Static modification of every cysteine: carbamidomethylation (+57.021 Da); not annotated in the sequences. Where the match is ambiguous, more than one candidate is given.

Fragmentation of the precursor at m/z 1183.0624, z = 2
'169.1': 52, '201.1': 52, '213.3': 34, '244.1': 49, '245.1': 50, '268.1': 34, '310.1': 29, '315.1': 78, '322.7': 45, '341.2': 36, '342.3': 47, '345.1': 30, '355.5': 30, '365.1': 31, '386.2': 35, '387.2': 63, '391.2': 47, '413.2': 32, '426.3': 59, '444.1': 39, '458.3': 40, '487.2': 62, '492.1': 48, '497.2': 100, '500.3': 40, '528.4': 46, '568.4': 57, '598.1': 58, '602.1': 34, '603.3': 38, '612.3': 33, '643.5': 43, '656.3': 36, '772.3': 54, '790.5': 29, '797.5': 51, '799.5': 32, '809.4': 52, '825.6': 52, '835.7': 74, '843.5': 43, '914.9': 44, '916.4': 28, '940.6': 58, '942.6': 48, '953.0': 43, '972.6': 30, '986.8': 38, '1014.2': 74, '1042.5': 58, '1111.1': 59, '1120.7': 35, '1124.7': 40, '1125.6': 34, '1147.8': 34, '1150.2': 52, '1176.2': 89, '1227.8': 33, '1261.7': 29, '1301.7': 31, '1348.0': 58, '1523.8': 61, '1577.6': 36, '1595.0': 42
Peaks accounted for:
244.1,y(2) +PK
391.2,y(3) +F
492.1,y(4) +T
809.4,y(7) +TTD
940.6,y(8) +M
797.5,y(15)²⁺
1147.8,y(22)²⁺
201.1,b(2) +AE
315.1,b(4) +GG
386.2,b(5) +A
772.3,b(8) +EAW
1042.5,b(11) +AQA
497.2,b(6)-H2O
Putative peptide: AEGGAEAWAQAAQAIMTTDTFPK (99%)
Mods: none
Formula: C103H157N27O35S
Mass error: +2.0 ppm
Bond coverage: 11 of 22
Protein: Arginine biosynthesis bifunctional protein ArgJ (argJ, A0AAX3WFL6)
Protein positions: 146-168
Precursor neutral mass: 2364.110 Da

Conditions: The sample derives from Methylorubrum extorquens PA1. Enzyme used for proteolysis: trypsin. MS/MS on Orbitrap Fusion, fragmentation by HCD. The fragment scans are low resolution (about ±0.5 m/z).